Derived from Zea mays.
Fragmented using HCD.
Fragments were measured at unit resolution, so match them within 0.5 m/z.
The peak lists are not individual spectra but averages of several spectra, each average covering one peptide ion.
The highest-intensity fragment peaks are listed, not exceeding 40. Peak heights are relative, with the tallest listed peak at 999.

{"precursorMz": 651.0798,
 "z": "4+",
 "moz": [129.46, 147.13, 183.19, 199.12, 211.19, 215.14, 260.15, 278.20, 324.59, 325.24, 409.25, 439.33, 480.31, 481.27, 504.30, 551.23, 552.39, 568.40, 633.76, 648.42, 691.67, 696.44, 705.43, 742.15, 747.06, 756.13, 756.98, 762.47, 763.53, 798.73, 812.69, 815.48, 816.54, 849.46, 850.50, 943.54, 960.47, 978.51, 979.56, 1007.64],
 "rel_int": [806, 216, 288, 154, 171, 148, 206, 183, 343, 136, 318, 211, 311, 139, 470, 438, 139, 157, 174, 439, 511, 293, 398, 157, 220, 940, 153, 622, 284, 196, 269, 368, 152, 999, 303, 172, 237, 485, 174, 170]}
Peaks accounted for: 147.13 y(1) +K, 278.20 y(2) +M, 409.25 y(3) +M, 480.31 y(4) +A, 551.23 y(5) +A, 648.42 y(6) +P, 705.43 y(7) +G, 762.47 y(8) +G, 849.46 y(9) +S, 978.51 y(10) +E, 260.15 b(2) +MK, 504.30 b(4) +ED, 815.48 b(7) +PTL, 943.54 b(8) +K, 691.67 b(12)²⁺, 756.13 b(13)²⁺ +E, 812.69 b(14)²⁺ +I, 960.47 y(10)-H2O, 747.06 b(13)-H2O²⁺, 552.39 y(5)+i, 763.53 y(8)+i, 816.54 b(7)+i, 850.50 y(9)+i, 979.56 y(10)+i
Proposed sequence: MKEDPTLKPILDEIESGGPAAMMK
ID confidence: 99%
Modified residues: none; Elemental formula: C112H189N27O37S3; Calculated monoisotopic mass: 2600.2900 Da; Share of listed intensity explained: 71%; Backbone bonds with an ion: 16 of 23; Order not fixed by the main ion series: M1-K2, E3-D4, P5-L7, P9-D12